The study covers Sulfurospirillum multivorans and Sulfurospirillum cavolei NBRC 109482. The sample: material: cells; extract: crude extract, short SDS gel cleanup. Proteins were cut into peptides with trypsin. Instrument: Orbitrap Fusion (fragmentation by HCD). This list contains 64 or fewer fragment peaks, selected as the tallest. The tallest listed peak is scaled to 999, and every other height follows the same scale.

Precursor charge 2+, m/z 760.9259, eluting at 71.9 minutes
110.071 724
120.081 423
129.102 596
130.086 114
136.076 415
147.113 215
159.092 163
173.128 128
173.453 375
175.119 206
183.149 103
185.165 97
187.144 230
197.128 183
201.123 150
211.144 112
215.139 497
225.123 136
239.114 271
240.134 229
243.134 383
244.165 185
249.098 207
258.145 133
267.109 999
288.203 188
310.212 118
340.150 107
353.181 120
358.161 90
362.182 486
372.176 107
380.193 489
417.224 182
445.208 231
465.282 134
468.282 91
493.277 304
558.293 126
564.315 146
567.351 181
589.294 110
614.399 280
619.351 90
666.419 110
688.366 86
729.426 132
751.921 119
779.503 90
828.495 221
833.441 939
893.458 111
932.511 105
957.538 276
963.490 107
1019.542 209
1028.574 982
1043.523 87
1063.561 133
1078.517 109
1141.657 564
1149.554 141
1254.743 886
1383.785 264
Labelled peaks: 267.109 is b2, 1028.574 is y10, 1254.743 is y12, 110.071 is imm(H), 1141.657 is y11, 215.139 is int(EL-CO), 380.193 is b3, 362.182 is b3-H2O, 243.134 is int(EL), 493.277 is b4, 614.399 is y6, 957.538 is y9, 239.114 is a2, 1383.785 is y13, 828.495 is y8, 249.098 is b2-H2O, 175.119 is y1, 564.315 is b5, 225.123 is int(EL-H2O), 465.282 is a4, 729.426 is y7, 751.921 is precursor-H2O++
Interpretation: HELIAEVDVLLGGR (prob. 99%)
Calculated monoisotopic mass: 1519.8358 Da; Mass error: +0.9 ppm; Taxon: Sulfurospirillum multivorans; Order taken from the database: V9-G13